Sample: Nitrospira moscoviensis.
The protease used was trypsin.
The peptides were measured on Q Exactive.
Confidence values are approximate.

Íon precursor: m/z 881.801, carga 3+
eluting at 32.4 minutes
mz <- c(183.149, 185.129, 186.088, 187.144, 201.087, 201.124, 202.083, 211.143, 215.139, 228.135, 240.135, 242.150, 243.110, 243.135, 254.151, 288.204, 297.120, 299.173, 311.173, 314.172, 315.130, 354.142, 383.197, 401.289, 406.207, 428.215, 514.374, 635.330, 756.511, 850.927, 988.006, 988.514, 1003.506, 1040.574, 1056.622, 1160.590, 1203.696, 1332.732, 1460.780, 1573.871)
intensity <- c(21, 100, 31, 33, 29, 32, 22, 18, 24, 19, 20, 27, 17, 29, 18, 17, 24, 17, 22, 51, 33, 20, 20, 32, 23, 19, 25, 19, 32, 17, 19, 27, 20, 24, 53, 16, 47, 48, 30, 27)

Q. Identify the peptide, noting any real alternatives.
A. ALEANGLSNAELQEFGQDNKLLIR [99%]

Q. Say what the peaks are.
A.
185.129	b2
186.088	internal-AN
201.087	internal-EA
201.124	internal-LS
202.083	internal-SN
215.139	internal-LE-CO
242.150	internal-LQ
243.110	internal-ANG
243.135	internal-LE
288.204	y2
297.120	internal-EAN-H2O
314.172	b3
315.130	internal-EAN
401.289	y3
428.215	internal-LEAN
514.374	y4
756.511	y6
1056.622	y9
1203.696	y10
1332.732	y11
1460.780	y12
1573.871	y13

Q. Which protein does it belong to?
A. Protein-export membrane protein SecF (secF, A0A0K2GGR1), residues 70 to 93.

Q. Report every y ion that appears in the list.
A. y2, y3, y4, y6, y9, y10, y11, y12 and y13.